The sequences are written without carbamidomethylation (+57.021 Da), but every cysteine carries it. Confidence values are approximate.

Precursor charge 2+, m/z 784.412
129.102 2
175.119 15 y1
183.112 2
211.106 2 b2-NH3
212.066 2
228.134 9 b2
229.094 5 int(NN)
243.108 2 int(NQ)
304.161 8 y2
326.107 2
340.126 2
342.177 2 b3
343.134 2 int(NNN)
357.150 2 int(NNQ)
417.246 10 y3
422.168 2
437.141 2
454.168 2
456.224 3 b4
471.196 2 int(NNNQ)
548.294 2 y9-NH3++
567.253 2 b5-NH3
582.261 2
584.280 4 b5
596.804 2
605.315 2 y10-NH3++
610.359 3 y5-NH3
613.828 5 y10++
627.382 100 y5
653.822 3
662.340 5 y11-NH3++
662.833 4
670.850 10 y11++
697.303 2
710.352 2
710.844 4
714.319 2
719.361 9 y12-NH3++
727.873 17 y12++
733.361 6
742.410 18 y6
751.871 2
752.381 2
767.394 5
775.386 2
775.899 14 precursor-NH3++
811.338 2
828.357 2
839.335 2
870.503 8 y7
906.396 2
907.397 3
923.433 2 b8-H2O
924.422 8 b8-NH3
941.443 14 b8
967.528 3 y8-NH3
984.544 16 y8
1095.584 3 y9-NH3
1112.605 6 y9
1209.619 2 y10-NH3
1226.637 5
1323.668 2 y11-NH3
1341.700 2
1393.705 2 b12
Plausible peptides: {"INNNQNKDPILER": 0.99}
Modified residues: none
Molecular formula: C65H110N22O23
Intensity explained: 82%
Neutral mass: 1566.809 Da
Residues whose order the peaks leave open: P9-I10

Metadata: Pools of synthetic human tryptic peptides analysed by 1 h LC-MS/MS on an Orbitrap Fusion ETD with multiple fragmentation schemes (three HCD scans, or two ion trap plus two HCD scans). Method used for fragmentation: HCD. These are synthetic peptides, not a digest.